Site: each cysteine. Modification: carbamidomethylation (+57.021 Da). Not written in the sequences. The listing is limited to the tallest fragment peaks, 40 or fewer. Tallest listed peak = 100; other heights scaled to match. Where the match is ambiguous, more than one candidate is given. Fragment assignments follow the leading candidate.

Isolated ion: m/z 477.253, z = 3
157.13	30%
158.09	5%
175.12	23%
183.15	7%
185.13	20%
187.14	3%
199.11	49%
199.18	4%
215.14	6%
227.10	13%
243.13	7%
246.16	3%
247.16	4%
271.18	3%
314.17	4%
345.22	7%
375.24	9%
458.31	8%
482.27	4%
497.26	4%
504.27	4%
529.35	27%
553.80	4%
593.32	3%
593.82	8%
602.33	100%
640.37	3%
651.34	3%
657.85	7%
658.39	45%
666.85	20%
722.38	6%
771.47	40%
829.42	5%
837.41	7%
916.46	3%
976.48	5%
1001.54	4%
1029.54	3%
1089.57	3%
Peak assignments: 175.12 = y1 | 375.24 = y3 | 504.27 = y4 | 651.34 = y5 | 722.38 = y6 | 837.41 = y7 | 497.26 = y8(2+) | 553.80 = y9(2+) | 602.33 = y10(2+) | 666.85 = y11(2+) | 227.10 = b2 | 158.09 = y1-NH3 | 271.18 = y2-NH3 | 976.48 = y8-NH3 | 1089.57 = y9-NH3 | 593.32 = y10-H2O(2+) | 593.82 = y10-NH3(2+) | 657.85 = y11-H2O(2+) | 199.11 = a2 | 482.27 = PIRD internal
Top hit: PEPIRDAFESLR
Chance of being right: 0.99
Runners-up: none close
Mods: none | Matched intensity: 55% | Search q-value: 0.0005

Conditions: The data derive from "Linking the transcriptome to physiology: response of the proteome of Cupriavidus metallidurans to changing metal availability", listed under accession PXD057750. Source species: Cupriavidus metallidurans CH34. Conditions of this sample: medium: Tris-buffered mineral salt medium with sodium gluconate. Enzymatic digestion was performed using trypsin. Tandem mass spectra were obtained on Orbitrap Exploris 480 by means of HCD fragmentation.